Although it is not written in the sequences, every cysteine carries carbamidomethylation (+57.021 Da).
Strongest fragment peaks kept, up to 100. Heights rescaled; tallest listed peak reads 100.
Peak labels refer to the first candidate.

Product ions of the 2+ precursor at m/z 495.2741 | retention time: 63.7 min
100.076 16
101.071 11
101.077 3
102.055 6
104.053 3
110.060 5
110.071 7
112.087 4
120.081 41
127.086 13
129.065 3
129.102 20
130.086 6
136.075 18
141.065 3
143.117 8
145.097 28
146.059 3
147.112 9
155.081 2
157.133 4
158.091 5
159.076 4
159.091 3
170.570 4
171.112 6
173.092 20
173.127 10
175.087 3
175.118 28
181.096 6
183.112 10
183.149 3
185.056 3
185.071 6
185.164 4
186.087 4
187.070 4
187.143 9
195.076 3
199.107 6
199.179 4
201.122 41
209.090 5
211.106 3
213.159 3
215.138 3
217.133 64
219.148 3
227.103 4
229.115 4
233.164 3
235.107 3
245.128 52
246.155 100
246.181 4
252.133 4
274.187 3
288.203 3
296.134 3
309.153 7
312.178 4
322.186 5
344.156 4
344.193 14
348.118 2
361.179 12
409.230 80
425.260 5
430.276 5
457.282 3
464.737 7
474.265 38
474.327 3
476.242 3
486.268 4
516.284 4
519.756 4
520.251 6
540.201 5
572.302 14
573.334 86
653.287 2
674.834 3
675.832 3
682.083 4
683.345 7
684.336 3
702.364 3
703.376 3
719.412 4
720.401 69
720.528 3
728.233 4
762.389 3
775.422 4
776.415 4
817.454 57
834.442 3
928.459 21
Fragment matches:
- 246.16: y2
- 573.33: y5
- 409.23: y7 2+
- 720.40: y6
- 217.13: int PF-CO
- 817.45: y7
- 245.13: int PF
- 120.08: F immonium
- 201.12: int LD-CO
- 474.27: y4
- 175.12: y1
- 145.10: a2
- 173.09: b2
- 344.19: int PFV
- 572.30: int PFVLD
- 361.18: y3
- 181.10: int TP-H2O
- 199.11: int TP
- 171.11: int TP-CO
- 158.09: y1-NH3
- 112.09: R-NH3 immonium
- 516.28: b5
- 159.08: int DA-CO
- 185.16: int VL-CO
- 229.12: int LD
- 486.27: parent-H2O 2+
- 252.13: b3-H2O
- 344.16: y3-NH3
- 187.07: int DA
- 703.38: y6-NH3
- 213.16: int VL
- 457.28: int PFVL
- 155.08: b2-H2O
Leading candidate: ATPFVLDAR
Confidence: 99%
Mods: none; Calculated monoisotopic mass: 988.5342 Da; Mass error: -0.5 ppm; Bonds covered: 7 of 8; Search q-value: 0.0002

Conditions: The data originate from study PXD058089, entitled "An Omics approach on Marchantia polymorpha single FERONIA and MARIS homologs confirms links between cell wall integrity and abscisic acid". Sample: Marchantia polymorpha. Sample details: run type: fraction series; material: thallus with rhizoids; pooled conditions: Tak-1, Tak-2, Mpfer-1, Mpmri-1; extract: strong cation exchange fractionation; fraction: SCX fraction 7. Proteins were proteolysed with trypsin. Run on Q Exactive Plus, fragmented with HCD.